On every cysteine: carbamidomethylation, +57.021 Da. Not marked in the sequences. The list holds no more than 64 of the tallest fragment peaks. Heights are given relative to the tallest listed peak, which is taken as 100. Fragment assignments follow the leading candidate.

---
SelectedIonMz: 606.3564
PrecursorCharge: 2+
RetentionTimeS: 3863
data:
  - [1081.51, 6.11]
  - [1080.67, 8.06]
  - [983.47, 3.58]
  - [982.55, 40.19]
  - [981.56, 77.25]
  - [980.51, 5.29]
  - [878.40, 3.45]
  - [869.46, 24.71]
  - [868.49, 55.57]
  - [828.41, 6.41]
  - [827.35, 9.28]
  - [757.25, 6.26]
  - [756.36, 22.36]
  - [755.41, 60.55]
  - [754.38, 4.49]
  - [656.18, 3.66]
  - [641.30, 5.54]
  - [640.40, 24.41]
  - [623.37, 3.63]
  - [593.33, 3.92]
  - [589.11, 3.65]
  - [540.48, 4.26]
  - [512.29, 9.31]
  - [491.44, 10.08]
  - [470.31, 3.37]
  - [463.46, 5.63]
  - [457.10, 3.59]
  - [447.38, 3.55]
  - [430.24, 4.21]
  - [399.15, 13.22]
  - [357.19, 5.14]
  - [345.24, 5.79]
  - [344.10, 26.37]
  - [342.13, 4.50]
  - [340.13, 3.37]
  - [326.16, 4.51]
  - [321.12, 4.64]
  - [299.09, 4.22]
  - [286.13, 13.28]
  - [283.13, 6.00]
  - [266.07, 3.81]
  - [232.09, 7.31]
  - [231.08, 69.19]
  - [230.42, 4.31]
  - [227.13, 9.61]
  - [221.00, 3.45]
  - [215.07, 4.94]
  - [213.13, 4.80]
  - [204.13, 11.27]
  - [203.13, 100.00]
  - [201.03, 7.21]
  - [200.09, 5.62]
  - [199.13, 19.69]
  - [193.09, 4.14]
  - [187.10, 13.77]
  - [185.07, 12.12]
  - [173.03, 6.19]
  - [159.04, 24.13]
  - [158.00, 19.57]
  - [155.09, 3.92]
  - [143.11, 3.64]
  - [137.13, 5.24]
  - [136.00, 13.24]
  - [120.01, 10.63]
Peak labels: 185.07 (y1); 203.13 (a2); 213.13 (b2-H2O); 231.08 (b2); 286.13 (y2); 326.16 (b3-H2O); 344.10 (b3); 399.15 (y3); 457.10 (b4); 491.44 (y8++); 512.29 (y4); 623.37 (y5-NH3); 640.40 (y5); 641.30 (y5 iso1); 755.41 (y6); 756.36 (y6 iso1); 868.49 (y7); 869.46 (y7 iso1); 981.56 (y8); 982.55 (y8 iso1); 1080.67 (y9); 1081.51 (y9 iso1)
Rank 1: MVLLDQLLTR[Label:13C(6)15N(4)] (0.99)
PTMs: a heavy SILAC label on R10
Formula: C47[13C]6H96N10[15N]4O15S
Calculated mass: 1210.6983 Da
Precursor mass error: -0.0 ppm
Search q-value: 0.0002
Species: Saccharomyces cerevisiae
Residues the ladder does not order: none

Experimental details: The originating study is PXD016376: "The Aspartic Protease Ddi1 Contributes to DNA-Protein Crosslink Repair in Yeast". Sample: Saccharomyces cerevisiae. Conditions of this sample: material: chromatin fraction. The protein sample was treated with trypsin for digestion. Fragment spectra were generated by HCD and measured on Orbitrap Fusion. Fragments were measured at unit resolution, so match them within 0.5 m/z.